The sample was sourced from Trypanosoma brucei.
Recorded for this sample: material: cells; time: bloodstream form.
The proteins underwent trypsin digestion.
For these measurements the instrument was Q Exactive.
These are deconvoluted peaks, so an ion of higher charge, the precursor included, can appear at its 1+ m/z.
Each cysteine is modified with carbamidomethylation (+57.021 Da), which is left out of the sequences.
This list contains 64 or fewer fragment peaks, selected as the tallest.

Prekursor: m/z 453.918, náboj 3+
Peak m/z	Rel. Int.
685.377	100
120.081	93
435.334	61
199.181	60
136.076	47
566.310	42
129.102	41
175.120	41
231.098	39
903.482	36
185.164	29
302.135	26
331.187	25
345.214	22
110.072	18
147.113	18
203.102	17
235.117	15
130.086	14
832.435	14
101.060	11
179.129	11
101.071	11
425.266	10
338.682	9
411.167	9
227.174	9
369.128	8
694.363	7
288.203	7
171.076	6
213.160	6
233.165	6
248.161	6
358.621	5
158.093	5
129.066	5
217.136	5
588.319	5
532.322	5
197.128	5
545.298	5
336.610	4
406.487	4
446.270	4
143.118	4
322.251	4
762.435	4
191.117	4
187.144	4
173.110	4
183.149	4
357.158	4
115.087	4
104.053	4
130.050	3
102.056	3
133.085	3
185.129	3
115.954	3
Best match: LITEAFPYHIR (secure)
Formula: C65H98N16O16
Calculated monoisotopic mass: 1358.7347 Da
Explained intensity: 54%
Bonds covered: 8 of 10
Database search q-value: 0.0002
From protein: Serine/threonine-protein phosphatase PGAM5, mitochondrial (Tb11.01.2110, Q383P5)
Protein's organism: Trypanosoma brucei
Observed mass: 1358.732 Da
Residues whose order the peaks leave open: T3-E4
Peak labels:
mz,ion
685.377,y5
120.081,immonium F
199.181,a2
136.076,immonium Y
175.120,y1
231.098,int. TE
903.482,y7
302.135,int. TEA
110.072,immonium H
203.102,int. TE-CO
832.435,y6
425.266,y3
227.174,b2
288.203,y2
158.093,y1-NH3
588.319,y4
102.056,immonium E